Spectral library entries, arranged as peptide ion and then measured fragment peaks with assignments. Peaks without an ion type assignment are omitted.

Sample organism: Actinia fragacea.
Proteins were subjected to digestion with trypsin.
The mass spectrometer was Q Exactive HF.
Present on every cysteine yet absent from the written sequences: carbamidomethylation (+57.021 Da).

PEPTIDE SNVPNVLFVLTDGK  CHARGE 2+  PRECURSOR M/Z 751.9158
1202.674;51 = y11+
1105.621;8 = y10+
991.575;10 = y9+
892.515;18 = y8+
779.428;25 = y7+
670.392;9 = internal-PNVLFV
632.358;13 = y6+
601.842;9 = y11++
571.321;8 = internal-PNVLF
533.291;15 = y5+
424.254;11 = internal-PNVL
420.207;9 = y4+
311.170;21 = internal-NVP
301.150;10 = b3+
261.159;9 = internal-LF
233.165;11 = internal-LF-CO
215.138;11 = internal-LT
213.159;11 = internal-VL
212.102;28 = internal-PN
204.134;8 = y2+
202.082;100 = b2+
185.164;21 = internal-VL-CO
185.055;8 = b2-NH3+
147.112;21 = y1+
130.086;9 = y1-NH3+
129.102;30 = y1-H2O+
120.081;31 = immonium F
Match probability: 99%

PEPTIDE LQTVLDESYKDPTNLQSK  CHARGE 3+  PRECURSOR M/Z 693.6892
1280.650;16 = y11+
1193.616;13 = y10+
1030.552;24 = y9+
974.978;21 = y17-NH3++
919.459;93 = y16++
910.951;14 = y16-NH3++
902.454;46 = y8+
868.935;25 = y15++
819.401;61 = y14++
787.428;98 = y7+
763.361;29 = y13++ M+1
762.859;24 = y13++
705.346;23 = y12++
640.823;12 = y11++
362.202;19 = y3+
343.197;18 = b3+
326.169;13 = b3-NH3+
325.186;12 = b3-H2O+
242.149;100 = b2+
234.144;35 = y2+
225.123;48 = b2-NH3+
213.159;47 = internal-VL
201.123;40 = internal-TV
185.164;33 = internal-VL-CO
173.128;34 = internal-TV-CO
147.112;17 = y1+
136.075;12 = immonium Y
129.102;45 = y1-H2O+
101.071;12 = immonium Q
Match probability: 99%